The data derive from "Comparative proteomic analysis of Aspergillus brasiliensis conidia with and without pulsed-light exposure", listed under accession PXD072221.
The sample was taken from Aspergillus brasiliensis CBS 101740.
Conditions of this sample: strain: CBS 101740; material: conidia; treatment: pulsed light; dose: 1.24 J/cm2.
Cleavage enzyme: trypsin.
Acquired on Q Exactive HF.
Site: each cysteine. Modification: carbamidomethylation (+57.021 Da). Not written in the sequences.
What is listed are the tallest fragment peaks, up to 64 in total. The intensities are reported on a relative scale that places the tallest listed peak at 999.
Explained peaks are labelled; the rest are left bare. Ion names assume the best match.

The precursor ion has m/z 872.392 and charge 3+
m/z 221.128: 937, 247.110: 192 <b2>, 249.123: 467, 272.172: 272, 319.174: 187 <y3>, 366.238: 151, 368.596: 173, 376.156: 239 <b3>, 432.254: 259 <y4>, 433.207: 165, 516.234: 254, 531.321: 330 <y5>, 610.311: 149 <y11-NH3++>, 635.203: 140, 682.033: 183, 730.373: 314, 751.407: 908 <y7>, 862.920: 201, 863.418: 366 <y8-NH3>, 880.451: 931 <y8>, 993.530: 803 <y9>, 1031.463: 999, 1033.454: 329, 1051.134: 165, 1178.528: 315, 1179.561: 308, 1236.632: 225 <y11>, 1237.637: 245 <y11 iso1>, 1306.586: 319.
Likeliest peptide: VM[+15.9949]EM[+15.9949]LSEHTCEGWLEGYVLSGR [fairly confident, 90%]
Molecular formula: C111H171N29O38S3
Monoisotopic mass: 2614.1502 Da
Intensity explained: 46%
Order taken from the database: V1-M2, M4-E11, G12-W13, G16-Y17, S20-R22